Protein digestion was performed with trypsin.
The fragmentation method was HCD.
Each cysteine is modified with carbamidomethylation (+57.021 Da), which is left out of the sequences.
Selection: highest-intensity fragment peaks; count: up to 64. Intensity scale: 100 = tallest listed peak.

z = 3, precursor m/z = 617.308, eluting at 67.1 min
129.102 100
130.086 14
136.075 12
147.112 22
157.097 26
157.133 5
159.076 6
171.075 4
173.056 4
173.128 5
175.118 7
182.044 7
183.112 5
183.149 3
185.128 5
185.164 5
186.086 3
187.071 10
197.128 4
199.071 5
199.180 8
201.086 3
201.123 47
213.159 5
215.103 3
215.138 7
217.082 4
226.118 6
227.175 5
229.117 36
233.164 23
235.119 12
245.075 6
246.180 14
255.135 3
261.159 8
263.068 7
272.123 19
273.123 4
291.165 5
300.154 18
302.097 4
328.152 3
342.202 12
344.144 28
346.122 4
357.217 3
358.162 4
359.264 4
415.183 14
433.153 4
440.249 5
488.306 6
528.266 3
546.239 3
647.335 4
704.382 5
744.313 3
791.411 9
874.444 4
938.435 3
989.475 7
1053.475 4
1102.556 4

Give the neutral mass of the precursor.
First m/z − 1.00728, then × 3: 1848.902 Da.

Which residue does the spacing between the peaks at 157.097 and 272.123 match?
The distance between the peaks is 115.026, which fits the residue mass of aspartate (D), 115.027.

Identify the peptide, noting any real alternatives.
GVDLDALLDM[Oxidation]STDELVK
Confidence: fairly confident
Lower-ranked matches: GVDLDALLDM[Oxidation]STEDLVK (doubtful)
Another sequence also explains some of the peaks.

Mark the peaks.
a2 = 129.10, int DLD = 344.14, b2 = 157.10, y1 = 147.11, b3 = 272.12, int LDA = 300.15, int DLDA = 415.18, y1-17 = 130.09, y2 = 246.18, int LLD = 342.20, y7 = 791.41, y9-64 = 989.48, y4 = 488.31, y6 = 704.38, y3 = 359.26, y10-64 = 1102.56, y9 = 1053.48, int STDE = 433.15, y8-64 = 874.44, int DEL = 358.16, int TDE = 346.12